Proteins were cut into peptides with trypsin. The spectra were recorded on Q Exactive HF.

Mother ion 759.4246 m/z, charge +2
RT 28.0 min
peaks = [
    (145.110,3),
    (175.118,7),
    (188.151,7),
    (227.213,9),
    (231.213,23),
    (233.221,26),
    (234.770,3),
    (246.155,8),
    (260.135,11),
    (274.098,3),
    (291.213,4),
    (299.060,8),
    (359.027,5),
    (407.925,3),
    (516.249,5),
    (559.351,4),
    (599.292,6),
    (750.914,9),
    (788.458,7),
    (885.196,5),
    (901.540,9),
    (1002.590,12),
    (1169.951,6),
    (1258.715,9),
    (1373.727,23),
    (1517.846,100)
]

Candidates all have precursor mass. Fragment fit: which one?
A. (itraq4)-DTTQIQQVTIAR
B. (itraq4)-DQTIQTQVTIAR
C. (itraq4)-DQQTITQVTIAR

Answer: C
Counting the matched b and y ions gives 5 for A, 6 for B and 9 for C.

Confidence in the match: very strong, 99%
Interpreted peaks: 175.118 (y1); 246.155 (y2); 559.351 (y5); 788.458 (y7); 901.540 (y8); 1002.590 (y9); 1258.715 (y11); 260.135 (b1); 516.249 (b3); 599.292 (b4-H2O); 750.914 (prec-NH3^2+); 145.110 (intact tag)